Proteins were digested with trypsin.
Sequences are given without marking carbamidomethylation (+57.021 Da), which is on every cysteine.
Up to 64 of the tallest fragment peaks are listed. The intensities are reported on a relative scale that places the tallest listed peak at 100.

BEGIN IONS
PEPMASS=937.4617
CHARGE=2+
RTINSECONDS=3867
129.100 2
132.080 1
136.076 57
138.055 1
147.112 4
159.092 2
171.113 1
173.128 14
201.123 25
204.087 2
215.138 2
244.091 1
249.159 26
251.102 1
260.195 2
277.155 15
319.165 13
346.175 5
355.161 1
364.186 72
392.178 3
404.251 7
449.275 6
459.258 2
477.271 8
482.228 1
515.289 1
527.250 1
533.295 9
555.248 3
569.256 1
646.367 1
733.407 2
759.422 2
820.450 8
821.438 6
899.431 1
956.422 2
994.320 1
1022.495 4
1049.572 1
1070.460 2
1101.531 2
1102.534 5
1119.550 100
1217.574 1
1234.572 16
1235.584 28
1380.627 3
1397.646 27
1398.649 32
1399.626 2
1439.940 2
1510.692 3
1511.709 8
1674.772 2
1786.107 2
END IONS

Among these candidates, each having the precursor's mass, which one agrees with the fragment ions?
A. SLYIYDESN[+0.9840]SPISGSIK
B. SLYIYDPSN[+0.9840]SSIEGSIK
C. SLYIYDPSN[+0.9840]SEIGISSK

(B)
b and y ions matched in the spectrum: 9 for A, 14 for B and 10 for C.

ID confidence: good
Peak assignments: 136.076 [immonium Y] | 147.112 [y1] | 173.128 [a2] | 201.123 [b2] | 249.159 [internal LY-CO] | 260.195 [y2] | 277.155 [internal LY] | 346.175 [b3-H2O] | 364.186 [b3] | 392.178 [internal IYD] | 404.251 [y4] | 449.275 [a4] | 459.258 [b4-H2O] | 477.271 [b4] | 515.289 [y5-H2O] | 533.295 [y5] | 555.248 [internal YIYD] | 646.367 [y6] | 733.407 [y7] | 820.450 [y8] | 1022.495 [y10] | 1101.531 [y11-H2O] | 1102.534 [y11-NH3] | 1119.550 [y11] | 1234.572 [y12] | 1380.627 [y13-NH3] | 1397.646 [y13] | 1398.649 [y13 13C]